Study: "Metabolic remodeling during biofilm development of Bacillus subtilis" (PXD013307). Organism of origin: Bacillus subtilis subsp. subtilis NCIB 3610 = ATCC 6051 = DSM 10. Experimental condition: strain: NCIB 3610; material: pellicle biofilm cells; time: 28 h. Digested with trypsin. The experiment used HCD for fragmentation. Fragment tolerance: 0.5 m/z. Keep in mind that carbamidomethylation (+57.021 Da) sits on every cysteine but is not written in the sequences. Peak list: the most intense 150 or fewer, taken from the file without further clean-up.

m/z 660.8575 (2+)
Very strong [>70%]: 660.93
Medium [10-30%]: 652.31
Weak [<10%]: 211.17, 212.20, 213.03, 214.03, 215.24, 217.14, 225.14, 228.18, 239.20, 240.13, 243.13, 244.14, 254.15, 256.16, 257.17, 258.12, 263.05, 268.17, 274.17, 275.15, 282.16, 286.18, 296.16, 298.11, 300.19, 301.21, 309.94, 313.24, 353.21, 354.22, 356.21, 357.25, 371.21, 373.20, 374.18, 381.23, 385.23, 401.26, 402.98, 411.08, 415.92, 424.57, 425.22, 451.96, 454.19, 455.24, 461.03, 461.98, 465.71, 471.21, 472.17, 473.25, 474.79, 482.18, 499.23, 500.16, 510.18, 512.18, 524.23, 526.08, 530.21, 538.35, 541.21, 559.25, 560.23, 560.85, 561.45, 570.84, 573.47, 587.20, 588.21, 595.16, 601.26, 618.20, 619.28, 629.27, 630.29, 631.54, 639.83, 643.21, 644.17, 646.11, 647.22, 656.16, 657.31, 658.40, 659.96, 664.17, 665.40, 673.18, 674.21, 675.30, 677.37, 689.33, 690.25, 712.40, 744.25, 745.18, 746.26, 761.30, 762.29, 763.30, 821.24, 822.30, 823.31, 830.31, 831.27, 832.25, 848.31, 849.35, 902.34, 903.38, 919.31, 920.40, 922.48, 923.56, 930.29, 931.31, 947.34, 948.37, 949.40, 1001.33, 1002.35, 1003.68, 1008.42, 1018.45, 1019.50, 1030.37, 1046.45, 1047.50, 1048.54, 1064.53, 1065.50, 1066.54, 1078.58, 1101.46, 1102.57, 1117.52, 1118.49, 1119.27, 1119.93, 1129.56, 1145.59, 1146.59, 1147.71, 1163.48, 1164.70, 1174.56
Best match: unidentified